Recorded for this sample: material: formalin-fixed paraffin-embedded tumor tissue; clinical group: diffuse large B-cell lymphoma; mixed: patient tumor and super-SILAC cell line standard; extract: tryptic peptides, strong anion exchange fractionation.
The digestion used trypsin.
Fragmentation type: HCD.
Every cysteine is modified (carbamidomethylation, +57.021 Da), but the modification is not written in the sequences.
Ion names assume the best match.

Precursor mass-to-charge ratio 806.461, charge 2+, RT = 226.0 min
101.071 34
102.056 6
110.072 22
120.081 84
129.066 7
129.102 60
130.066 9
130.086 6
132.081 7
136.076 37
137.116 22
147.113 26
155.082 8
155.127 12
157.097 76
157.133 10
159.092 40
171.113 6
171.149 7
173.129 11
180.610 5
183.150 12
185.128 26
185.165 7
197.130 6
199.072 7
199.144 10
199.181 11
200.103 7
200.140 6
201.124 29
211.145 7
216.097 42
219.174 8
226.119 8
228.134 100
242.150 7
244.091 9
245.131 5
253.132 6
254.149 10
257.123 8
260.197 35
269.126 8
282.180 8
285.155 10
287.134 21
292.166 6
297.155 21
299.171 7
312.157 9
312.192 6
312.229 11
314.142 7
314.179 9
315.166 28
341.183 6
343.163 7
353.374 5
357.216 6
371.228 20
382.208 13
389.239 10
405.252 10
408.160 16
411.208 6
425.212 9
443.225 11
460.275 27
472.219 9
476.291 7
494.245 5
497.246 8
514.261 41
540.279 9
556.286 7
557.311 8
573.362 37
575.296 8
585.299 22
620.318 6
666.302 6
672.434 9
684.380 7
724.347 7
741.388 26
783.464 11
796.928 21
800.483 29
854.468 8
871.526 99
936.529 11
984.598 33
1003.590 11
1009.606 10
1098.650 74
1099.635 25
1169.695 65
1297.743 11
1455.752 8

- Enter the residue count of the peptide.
  Length: 15 residues.

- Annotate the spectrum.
  101.071 → imm. Q
102.056 → imm. E
129.102 → a1
130.086 → y1-NH3
147.113 → y1
157.097 → b1
157.133 → int. IA-CO
185.128 → int. IA
200.103 → int. QA
200.140 → a2
216.097 → int. SQ
228.134 → b2
260.197 → y2
269.126 → int. ASQ-H2O
287.134 → int. ASQ
297.155 → b3-H2O
299.171 → int. ANI
315.166 → b3
371.228 → y3-H2O
389.239 → y3
425.212 → b4-H2O
443.225 → b4
460.275 → y4
514.261 → b5
573.362 → y5
672.434 → y6
684.380 → y13-NH3++
741.388 → b7
783.464 → y7-NH3
800.483 → y7
871.526 → y8
1098.650 → y10
1169.695 → y11
1297.743 → y12

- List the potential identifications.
    [Carbamyl]-LASQANIAQVLAELK (0.99)

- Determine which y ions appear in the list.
  y1, y2, y3, y4, y5, y6, y7, y8, y10, y11 and y12.

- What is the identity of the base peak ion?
  m/z 228.134 is due to b2, that is, the first 2 residues (LA), charge 1+.

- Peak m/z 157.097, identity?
  The peak at m/z 157.097 is b1: the first residue (L), charge 1+.